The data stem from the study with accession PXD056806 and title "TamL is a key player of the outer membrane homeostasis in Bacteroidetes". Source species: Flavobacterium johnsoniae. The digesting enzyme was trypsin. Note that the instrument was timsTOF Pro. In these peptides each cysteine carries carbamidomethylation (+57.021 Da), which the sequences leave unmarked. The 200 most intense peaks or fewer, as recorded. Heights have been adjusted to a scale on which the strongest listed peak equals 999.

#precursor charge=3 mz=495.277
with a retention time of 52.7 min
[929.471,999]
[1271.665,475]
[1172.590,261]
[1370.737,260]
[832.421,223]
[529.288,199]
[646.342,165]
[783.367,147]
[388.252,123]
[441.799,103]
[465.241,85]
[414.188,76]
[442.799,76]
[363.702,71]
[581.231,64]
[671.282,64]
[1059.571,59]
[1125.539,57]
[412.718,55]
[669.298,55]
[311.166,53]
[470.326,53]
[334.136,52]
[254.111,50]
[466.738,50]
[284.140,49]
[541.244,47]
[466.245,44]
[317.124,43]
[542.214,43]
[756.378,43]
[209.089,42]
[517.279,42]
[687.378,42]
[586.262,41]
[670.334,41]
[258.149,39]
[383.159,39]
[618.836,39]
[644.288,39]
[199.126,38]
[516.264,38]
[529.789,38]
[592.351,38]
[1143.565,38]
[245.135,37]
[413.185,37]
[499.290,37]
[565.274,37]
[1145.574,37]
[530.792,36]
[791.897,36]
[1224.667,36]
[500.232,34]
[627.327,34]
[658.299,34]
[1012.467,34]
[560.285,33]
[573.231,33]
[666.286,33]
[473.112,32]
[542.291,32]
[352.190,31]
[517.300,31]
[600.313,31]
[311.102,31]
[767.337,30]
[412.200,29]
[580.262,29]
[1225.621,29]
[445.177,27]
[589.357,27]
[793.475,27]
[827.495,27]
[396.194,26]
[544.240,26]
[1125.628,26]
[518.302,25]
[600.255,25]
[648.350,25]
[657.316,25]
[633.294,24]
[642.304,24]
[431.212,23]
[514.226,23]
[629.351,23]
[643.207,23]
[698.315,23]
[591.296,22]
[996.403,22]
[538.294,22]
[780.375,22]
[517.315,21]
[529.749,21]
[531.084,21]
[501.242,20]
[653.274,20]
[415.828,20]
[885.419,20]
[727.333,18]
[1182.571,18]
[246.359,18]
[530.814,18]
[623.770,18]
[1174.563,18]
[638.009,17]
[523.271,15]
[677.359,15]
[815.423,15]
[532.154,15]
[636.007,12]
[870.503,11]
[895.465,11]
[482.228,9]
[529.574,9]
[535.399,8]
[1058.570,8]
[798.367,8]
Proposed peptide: LVVDKPWEEGALK
Reliability: high
Theoretical neutral mass: 1482.8082 Da
Intensity explained: 47%
Bond coverage: 9 of 12
Species: Flavobacterium johnsoniae
Measured neutral mass: 1482.809 Da
Explained peaks: 284.14 internal PW, 388.25 y4, 413.19 internal PWE, 465.24 y8^2, 499.29 y5-18, 517.30 y5, 529.29 y9^2, 529.79 y9^2 13C, 627.33 y11-18^2, 646.34 y6, 677.36 y12-17^2, 832.42 y7, 929.47 y8, 1172.59 y10, 1271.67 y11, 1370.74 y12